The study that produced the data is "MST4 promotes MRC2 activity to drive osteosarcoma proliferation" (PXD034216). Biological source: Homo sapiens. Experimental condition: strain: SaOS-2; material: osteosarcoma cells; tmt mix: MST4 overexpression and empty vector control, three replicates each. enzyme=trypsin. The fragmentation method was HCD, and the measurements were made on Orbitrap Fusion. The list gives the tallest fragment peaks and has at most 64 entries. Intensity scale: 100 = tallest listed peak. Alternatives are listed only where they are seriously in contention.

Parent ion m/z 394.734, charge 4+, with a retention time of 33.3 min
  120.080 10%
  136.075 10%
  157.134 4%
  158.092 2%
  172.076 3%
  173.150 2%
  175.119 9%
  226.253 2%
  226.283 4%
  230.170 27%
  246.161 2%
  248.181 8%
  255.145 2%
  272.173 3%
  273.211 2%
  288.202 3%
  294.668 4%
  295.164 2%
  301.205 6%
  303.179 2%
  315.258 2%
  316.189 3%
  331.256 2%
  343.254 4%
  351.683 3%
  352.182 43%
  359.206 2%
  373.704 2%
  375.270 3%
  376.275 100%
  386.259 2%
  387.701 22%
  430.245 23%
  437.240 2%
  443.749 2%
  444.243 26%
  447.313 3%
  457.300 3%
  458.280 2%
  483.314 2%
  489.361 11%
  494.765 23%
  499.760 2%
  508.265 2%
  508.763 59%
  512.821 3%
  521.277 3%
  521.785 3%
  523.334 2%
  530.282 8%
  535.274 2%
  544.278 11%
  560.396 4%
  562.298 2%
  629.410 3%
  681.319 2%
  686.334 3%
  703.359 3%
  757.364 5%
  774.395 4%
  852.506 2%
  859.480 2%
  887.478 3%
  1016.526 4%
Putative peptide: [+229.1629]-SRDDALEAIK[+229.1629]
Conf.: 99%
Calculated mass: 1574.9034 Da
Backbone bonds with an ion: 7 of 9
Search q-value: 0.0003
From protein: Synergin gamma (SYNRG, Q9UMZ2)
Organism: Homo sapiens
Stretches of unproven order: S1-D3
Assignments:
376.275 y1
489.361 y2
560.396 y3
294.668 b3^2+
703.359 b4
352.182 b4^2+
774.395 b5
387.701 b5^2+
887.478 b6
444.243 b6^2+
1016.526 b7
508.763 b7^2+
544.278 b8^2+
686.334 b4-NH3
757.364 b5-NH3
499.760 b7-H2O^2+
535.274 b8-H2O^2+
859.480 a6
230.170 whole tag